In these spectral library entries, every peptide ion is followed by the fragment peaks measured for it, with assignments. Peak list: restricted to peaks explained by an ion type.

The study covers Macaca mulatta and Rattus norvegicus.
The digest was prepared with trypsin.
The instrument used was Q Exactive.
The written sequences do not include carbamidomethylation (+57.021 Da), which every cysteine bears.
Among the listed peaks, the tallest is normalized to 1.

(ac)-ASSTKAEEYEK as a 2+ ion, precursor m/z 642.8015
102.055|0.16 imm. E
129.102|1.00 y1-H2O
130.086|0.24 y1-NH3
136.076|0.14 imm. Y
147.112|0.40 y1
173.092|0.04 a2
201.085|0.05 b2
258.144|0.14 y2-H2O
270.106|0.12 b3-H2O
276.161|0.13 y2
371.154|0.05 b4-H2O
439.213|0.05 y3
568.257|0.04 y4
768.336|0.18 y6
896.422|0.06 y7
997.482|0.05 y8
1084.496|0.05 y9
Match probability: 0.99

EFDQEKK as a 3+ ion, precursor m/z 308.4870
84.045|0.65 imm. E-H2O
84.081|1.00 imm. K-NH3
88.040|0.15 imm. D
101.071|0.11 imm. Q
101.108|0.05 imm. K
102.055|0.14 a1
120.081|0.99 imm. F
129.102|0.81 y1-H2O
130.086|0.29 y1-NH3
147.112|0.46 y1
193.623|0.02 y3-H2O++
257.652|0.05 y4-H2O++
258.144|0.29 y4-NH3++
259.108|0.04 b2-H2O
266.657|0.05 y4++
275.206|0.12 y2
315.165|0.02 y5-H2O++
315.658|0.05 y5-NH3++
324.169|0.12 y5++
386.239|0.07 y3-H2O
397.704|0.03 y6++
404.251|0.06 y3
515.282|0.06 y4-NH3
532.307|0.03 y4
647.336|0.03 y5
Match probability: 0.99